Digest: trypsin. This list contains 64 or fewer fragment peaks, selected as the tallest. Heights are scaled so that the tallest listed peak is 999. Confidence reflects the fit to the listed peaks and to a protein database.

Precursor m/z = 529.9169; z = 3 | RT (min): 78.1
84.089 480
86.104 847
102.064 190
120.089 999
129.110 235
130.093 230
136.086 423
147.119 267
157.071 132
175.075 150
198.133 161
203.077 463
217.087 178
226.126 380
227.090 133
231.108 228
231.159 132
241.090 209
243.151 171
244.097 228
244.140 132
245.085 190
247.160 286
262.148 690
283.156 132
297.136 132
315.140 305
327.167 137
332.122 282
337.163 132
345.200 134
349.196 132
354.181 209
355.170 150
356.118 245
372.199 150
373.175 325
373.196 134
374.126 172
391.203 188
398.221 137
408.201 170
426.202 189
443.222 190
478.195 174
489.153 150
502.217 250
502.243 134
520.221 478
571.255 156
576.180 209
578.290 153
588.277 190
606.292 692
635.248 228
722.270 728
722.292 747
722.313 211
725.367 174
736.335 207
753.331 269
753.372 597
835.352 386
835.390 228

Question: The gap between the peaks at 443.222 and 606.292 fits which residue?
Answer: The peaks are 163.070 apart, matching tyrosine (Y) with residue mass 163.063.

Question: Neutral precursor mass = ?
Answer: The value is 1586.729 Da, the product of (m/z − 1.00728) and 3.

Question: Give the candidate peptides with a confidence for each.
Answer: KNEAYFISDEEDK
Estimated confidence: very strong

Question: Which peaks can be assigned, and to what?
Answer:
| m/z | ion |
|---|---|
| 354.18 | b(3)-H2O |
| 373.18 | y(3)-H2O |
| 426.20 | b(4)-NH3 |
| 443.22 | b(4) |
| 502.22 | y(4)-H2O |
| 520.22 | y(4) |
| 578.29 | a(5) |
| 588.28 | b(5)-H2O |
| 606.29 | b(5) |
| 635.25 | y(5) |
| 722.29 | y(6) |
| 736.34 | b(6)-NH3 |
| 835.35 | y(7) |

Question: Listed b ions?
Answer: b4 and b5.

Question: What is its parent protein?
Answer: UPF0763 protein HP_0664 (HP_0664, P64663, Helicobacter pylori), residues 49 to 61.